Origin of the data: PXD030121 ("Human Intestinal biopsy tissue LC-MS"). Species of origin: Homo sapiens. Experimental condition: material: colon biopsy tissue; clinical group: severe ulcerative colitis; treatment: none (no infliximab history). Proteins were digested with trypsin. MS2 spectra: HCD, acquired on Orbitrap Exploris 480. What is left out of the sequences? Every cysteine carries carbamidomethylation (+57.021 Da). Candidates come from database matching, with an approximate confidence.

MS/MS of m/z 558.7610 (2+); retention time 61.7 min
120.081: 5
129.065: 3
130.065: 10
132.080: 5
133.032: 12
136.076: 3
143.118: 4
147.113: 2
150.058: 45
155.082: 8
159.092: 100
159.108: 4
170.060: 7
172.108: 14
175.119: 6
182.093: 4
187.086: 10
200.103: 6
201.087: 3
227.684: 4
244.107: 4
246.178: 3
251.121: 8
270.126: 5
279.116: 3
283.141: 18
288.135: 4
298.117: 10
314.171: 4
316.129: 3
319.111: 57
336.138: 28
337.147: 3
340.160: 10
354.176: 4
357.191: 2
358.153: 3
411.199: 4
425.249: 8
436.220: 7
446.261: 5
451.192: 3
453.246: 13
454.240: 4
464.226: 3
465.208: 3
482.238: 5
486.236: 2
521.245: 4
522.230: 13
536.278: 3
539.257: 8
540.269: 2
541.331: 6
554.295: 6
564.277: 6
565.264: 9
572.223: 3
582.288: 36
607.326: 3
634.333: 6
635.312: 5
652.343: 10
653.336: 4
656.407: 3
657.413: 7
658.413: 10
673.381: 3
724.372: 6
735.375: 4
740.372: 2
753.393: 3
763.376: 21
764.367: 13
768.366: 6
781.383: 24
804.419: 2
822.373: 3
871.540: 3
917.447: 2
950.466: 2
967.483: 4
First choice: QAPGQGLEWM
P(correct): 99%
Lower-ranked matches: none
Mods: none
Calculated monoisotopic mass: 1115.5070 Da
Precursor mass error: +0.4 ppm
Measured neutral mass: 1115.507 Da
Termini: one end was not made by the enzyme
Residues the ladder does not order: Q1-A2, P3-G4
Fragment ions: imm. W (159.09), y1 (150.06), int PGQGLE (582.29), y2 (336.14), b8 (781.38), b8-H2O (763.38), int PGQ (283.14), a2 (172.11), b6-NH3 (522.23), int PGQGL (453.25), b7 (652.34), int PGQG (340.16), int EW-H2O (298.12), b6 (539.26), int PG (155.08), b7-H2O (634.33), b2 (200.10), b7-NH3 (635.31), b5 (482.24), b4 (354.18), b6-H2O (521.25), a5 (454.24), b2-H2O (182.09), int EW-CO (288.14), a8 (753.39), b5-NH3 (465.21), b4-NH3 (337.15), int EW (316.13), b5-H2O (464.23), int GLEW (486.24)